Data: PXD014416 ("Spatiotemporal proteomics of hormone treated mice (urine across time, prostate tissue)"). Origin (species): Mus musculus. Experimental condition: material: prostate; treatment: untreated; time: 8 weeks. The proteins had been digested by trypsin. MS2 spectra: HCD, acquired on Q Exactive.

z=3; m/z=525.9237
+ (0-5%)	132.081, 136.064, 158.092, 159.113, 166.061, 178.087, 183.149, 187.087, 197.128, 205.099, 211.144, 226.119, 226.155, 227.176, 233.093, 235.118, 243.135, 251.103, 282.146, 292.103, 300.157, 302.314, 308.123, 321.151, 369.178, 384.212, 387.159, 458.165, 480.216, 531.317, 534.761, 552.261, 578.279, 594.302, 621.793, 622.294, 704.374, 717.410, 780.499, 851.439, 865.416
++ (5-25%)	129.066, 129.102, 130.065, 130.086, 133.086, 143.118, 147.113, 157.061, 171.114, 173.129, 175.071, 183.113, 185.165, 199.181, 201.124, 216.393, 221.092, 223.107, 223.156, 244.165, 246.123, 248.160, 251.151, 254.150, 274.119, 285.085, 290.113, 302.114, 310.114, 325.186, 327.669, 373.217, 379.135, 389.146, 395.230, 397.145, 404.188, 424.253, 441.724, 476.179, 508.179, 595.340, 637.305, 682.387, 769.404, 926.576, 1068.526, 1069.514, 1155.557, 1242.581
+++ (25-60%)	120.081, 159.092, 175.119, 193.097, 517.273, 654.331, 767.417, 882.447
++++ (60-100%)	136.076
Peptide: LGYSSWDIHLNDR
Reliability: secure, 99%
Monoisotopic mass: 1574.7478 Da
Matched intensity: 61%
Bonds covered: 10 of 12
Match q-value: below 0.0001
Observed mass: 1574.749 Da
Residues the ladder does not order: L1-G2, N11-D12
Explained peaks: 136.076 [immonium Y]; 143.118 [a2]; 157.061 [SS-H2O internal]; 158.092 [y1-NH3]; 159.092 [immonium W]; 171.114 [b2]; 175.071 [SS internal]; 175.119 [y1]; 193.097 [GY-CO internal]; 221.092 [GY internal]; 223.107 [YS-CO internal]; 223.156 [IH-CO internal]; 233.093 [YS-H2O internal]; 246.123 [SW-CO internal]; 251.103 [YS internal]; 251.151 [IH internal]; 274.119 [SW internal]; 290.113 [GYS-H2O internal]; 302.114 [WD internal]; 308.123 [GYS internal]; 327.669 [y5^2]; 384.212 [y6^2]; 387.159 [y3-NH3]; 389.146 [SWD internal]; 404.188 [y3]; 441.724 [y7^2]; 476.179 [SSWD internal]; 480.216 [HLND internal]; 517.273 [y4]; 534.761 [y8^2]; 578.279 [y9^2]; 621.793 [y10^2]; 622.294 [y10^2+i]; 637.305 [y5-NH3]; 654.331 [y5]; 767.417 [y6]; 865.416 [y7-NH3]; 882.447 [y7]; 1068.526 [y8]; 1155.557 [y9]; 1242.581 [y10]